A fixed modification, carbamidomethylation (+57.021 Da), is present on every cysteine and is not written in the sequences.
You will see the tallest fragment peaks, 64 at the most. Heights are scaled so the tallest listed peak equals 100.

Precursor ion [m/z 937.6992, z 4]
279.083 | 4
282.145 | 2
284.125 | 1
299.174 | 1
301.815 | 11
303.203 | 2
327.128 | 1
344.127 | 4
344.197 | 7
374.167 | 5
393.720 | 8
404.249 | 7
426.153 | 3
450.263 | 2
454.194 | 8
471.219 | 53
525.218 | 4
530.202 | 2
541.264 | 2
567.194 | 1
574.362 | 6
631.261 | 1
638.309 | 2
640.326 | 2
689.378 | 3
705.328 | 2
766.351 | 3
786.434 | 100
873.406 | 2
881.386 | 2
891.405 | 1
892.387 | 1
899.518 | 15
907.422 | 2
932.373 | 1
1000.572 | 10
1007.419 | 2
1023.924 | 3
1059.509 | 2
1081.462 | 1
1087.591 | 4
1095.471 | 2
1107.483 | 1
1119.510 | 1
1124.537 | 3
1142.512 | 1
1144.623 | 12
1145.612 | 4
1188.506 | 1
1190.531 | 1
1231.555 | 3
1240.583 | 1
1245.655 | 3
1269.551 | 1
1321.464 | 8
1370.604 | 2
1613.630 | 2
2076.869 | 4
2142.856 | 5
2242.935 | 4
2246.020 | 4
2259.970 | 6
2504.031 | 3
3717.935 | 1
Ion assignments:
m/z 303.203: y3
m/z 404.249: y4
m/z 574.362: y6
m/z 689.378: y7
m/z 786.434: y8
m/z 393.720: y8^2
m/z 899.518: y9
m/z 450.263: y9^2
m/z 1000.572: y10
m/z 1087.591: y11
m/z 1144.623: y12
m/z 1245.655: y13
m/z 705.328: b6
m/z 891.405: b7
m/z 2259.970: b19
m/z 344.197: b3-18
m/z 873.406: b7-18
m/z 1190.531: b10-17
m/z 2242.935: b19-17
m/z 284.125: internal PDA
m/z 344.127: internal PDM
m/z 530.202: internal PDMW
m/z 541.264: internal PDAVTG
ID: ITFPDMWTNTCCSHPLNLANETGSTLPDAVTGVK
Match confidence: high, 90%
Theoretical neutral mass: 3746.7379 Da; Mass error: +8.0 ppm; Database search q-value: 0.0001; Source protein: isopentenyl-diphosphate Delta-isomerase (SMACR_04800, A0A8S9A3L4); Residues: 101-134; Taxon: Sordaria macrospora

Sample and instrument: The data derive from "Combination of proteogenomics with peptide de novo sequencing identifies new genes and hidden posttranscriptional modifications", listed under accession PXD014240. Sample origin: Sordaria macrospora. Sample details: strain: R19027 (wild type); genotype: wild type; genome: PRJNA391581; material: mycelium; time: 7 days; medium: BMM liquid medium; method: trypsin digestion, pH 8. The protease used was trypsin.